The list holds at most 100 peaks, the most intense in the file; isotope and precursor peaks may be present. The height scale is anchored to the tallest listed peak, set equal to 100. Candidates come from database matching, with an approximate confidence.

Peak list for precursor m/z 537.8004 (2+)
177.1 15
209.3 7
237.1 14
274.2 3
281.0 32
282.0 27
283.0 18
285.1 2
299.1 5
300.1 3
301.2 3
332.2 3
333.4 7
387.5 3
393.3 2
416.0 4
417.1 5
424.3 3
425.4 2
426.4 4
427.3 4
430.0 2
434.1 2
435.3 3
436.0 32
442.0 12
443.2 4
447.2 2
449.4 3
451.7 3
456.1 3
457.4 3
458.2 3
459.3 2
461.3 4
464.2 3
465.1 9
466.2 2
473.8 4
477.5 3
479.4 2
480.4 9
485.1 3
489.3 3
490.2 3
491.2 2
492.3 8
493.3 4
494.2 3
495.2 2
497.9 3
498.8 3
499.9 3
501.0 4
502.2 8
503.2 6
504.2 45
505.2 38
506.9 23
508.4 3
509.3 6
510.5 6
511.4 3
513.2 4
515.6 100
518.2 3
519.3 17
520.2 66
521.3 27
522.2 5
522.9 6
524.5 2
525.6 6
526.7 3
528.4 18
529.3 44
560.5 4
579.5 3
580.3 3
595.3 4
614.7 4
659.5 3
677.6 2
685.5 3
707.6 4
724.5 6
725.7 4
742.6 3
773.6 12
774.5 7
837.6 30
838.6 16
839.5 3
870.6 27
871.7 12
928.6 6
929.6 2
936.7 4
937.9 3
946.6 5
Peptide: [Carbamidomethyl]-FPNVVKGEK (fairly confident)
PTMs: carbamidomethylation on the N-terminus
Calculated monoisotopic mass: 1073.5869 Da
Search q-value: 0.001
Neutral mass: 1073.586 Da
Residues whose order the peaks leave open: G7-E8
Fragment annotation: y3 at 333.4 | y4 at 461.3 | y5 at 560.5 | y5(2+) at 281.0 | y6 at 659.5 | y7 at 773.6 | y8 at 870.6 | y8(2+) at 436.0 | b6 at 742.6 | b8 at 928.6 | b8(2+) at 465.1 | b6-H2O at 724.5 | a1 at 177.1 | a2 at 274.2 | parent-H2O(2+) at 529.3 | y7 13C at 774.5 | y8 13C at 871.7 | b8 13C at 929.6

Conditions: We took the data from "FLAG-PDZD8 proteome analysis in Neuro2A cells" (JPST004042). The biological material was derived from Mus musculus. Sample conditions: strain: Neuro2A; material: cells; extract: anti-FLAG immunoprecipitate, SDS-PAGE separated. The peptides come from proteins digested with trypsin. MS used: LTQ Orbitrap. Expect fragment mass errors of up to 0.5 m/z.